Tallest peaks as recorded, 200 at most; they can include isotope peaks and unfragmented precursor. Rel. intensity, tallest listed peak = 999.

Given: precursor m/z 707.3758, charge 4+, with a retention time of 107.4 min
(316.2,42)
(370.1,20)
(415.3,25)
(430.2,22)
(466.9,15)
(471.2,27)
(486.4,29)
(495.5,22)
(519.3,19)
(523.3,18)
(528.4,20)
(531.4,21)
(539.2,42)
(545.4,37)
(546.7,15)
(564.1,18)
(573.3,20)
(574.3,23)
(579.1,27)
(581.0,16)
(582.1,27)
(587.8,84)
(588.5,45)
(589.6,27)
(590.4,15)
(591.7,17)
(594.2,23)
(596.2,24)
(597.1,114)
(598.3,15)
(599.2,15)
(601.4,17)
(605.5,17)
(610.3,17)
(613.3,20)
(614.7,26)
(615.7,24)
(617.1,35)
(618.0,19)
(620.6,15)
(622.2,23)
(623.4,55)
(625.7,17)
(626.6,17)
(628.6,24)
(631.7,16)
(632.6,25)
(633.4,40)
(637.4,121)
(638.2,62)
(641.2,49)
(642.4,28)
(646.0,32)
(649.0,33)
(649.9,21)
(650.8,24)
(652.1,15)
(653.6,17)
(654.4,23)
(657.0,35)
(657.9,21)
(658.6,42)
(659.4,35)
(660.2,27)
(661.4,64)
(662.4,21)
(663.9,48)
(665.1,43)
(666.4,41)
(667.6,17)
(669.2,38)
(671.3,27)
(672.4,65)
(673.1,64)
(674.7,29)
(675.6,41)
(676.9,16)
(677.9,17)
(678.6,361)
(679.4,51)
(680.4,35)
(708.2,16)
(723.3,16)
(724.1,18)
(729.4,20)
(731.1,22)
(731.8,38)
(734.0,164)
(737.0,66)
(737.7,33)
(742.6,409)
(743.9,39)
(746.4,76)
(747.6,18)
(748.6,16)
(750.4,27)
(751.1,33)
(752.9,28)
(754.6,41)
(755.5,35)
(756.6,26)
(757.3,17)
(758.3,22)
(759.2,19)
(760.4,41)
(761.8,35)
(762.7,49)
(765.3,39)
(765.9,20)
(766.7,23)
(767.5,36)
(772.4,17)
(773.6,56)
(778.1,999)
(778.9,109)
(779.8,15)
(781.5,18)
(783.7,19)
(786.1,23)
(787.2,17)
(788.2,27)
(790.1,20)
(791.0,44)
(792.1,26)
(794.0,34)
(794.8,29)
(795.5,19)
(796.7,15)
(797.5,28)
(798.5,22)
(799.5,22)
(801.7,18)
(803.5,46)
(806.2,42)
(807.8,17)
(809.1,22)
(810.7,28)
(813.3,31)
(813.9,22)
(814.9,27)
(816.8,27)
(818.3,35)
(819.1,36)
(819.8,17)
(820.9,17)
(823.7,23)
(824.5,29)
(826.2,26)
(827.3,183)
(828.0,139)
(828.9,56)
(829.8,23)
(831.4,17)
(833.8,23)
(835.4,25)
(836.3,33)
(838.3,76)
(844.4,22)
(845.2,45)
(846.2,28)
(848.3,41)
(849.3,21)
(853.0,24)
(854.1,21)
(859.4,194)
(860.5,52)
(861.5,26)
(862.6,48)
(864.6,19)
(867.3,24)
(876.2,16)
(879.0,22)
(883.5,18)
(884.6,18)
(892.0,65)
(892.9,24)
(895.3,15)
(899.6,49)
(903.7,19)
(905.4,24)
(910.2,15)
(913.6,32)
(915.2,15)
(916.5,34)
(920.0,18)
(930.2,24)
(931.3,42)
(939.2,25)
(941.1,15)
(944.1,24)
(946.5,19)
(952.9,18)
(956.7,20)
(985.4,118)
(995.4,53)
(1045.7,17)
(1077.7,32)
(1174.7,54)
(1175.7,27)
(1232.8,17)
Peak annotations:
545.4 y5
1077.7 y10
827.3 y15++
633.4 b5
746.4 b6
859.4 b7
916.5 b8
587.8 b10++
637.4 b11++
860.5 b7 isotope
Shortlist: {"DDRVFLIGEEVAQYNGAYKISRGLL": "near certain"}
Modified residues: none | Formula: C127H200N34O39 | Calculated mass: 2825.4712 Da | Precursor mass error: +1.0 ppm | Observed mass: 2825.474 Da

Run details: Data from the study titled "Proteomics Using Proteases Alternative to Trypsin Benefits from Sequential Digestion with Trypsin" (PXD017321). Sample: Schizosaccharomyces pombe OY26. Recorded for this sample: strain: oy26; material: whole cell lysate; extract: in-gel digest with AspN. The peptides come from proteins digested with Asp-N. Instrument: LTQ Orbitrap Elite; fragmentation: CID. Expect fragment mass errors of up to 0.5 m/z.